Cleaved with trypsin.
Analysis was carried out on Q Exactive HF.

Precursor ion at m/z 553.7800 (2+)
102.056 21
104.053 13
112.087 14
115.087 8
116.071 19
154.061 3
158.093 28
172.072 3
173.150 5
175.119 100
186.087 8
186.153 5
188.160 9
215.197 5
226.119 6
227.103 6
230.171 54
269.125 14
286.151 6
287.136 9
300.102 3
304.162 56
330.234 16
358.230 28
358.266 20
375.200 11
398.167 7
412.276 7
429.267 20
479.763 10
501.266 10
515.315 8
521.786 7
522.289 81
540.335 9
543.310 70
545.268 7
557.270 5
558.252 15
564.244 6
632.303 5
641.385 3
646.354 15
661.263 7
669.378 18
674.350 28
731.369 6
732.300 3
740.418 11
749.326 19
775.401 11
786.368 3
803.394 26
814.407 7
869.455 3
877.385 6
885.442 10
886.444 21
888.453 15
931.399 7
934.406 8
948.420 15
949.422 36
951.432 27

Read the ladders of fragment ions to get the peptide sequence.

Given a precursor m/z of 553.7800 and a charge of 2+, the neutral mass equals 1105.545 Da.

y ions: C-terminus first, starting mass water plus a proton (19.018):
y1 175.119: +156.101 = R
y2 304.162: +129.043 = E
y4 564.244: +260.082 = tentatively E + M, order unknown
y6 749.326: +185.082 = tentatively A + N, or G + Q, order unknown
Difference between MH+ and the last y ion: 357.23 = Q with the terminal +229.16

b-ion ladder, read starting at the N-terminus, from a single proton (1.007):
b1 358.230: +357.223 = Q with the terminal +229.16
b2 429.267: +71.037 = A
b3 543.310: +114.043 = N
b4 674.350: +131.040 = M
b5 803.394: +129.044 = E
MH+ less water exceeds the last b ion by 285.15, corresponding to tentatively E + R, or V + W, order unknown

Matched to (tmt)-QANMEER, 1105.539 Da calc.

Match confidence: 99%
Peaks accounted for: 102.06 imm E; 104.05 imm M; 112.09 imm R-17; 158.09 y1-17; 175.12 y1; 186.09 int(AN); 230.17 cleaved tag; 286.15 y2-18; 287.14 y2-17; 304.16 y2; 330.23 a1; 358.23 b1; 429.27 b2; 515.32 a3; 543.31 b3; 545.27 prec-17^2; 564.24 y4; 646.35 a4; 661.26 y5-17; 674.35 b4; 732.30 y6-17; 749.33 y6; 775.40 a5; 786.37 b5-17; 803.39 b5